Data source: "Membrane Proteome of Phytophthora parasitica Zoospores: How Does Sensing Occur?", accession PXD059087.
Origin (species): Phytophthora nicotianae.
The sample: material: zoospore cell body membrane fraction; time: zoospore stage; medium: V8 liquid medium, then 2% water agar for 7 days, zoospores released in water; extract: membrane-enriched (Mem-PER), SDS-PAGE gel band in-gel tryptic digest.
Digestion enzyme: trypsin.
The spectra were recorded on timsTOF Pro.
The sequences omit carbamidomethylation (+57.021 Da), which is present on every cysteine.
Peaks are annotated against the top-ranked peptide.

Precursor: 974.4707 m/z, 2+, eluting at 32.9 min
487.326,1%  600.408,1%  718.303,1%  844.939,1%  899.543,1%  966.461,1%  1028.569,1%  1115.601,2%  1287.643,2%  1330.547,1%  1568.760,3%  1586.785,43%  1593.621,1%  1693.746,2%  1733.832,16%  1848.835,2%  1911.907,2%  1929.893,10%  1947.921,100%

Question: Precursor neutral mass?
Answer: 1946.927 Da, from (m/z − 1.00728) × 2.

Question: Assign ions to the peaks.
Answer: 487.326 y4 | 600.408 y5 | 718.303 b7 | 899.543 y8 | 1028.569 y9 | 1115.601 y10 | 1287.643 y12 | 1568.760 y15-H2O | 1586.785 y15 | 1733.832 y16 | 1848.835 y17 | 1947.921 precursor

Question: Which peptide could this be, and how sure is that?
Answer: VDFPSDGDSENNALNLIK (prob. 99%)

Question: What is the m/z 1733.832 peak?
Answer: m/z 1733.832 is y16: the last 16 residues (FPSDGDSENNALNLIK), charge 1+.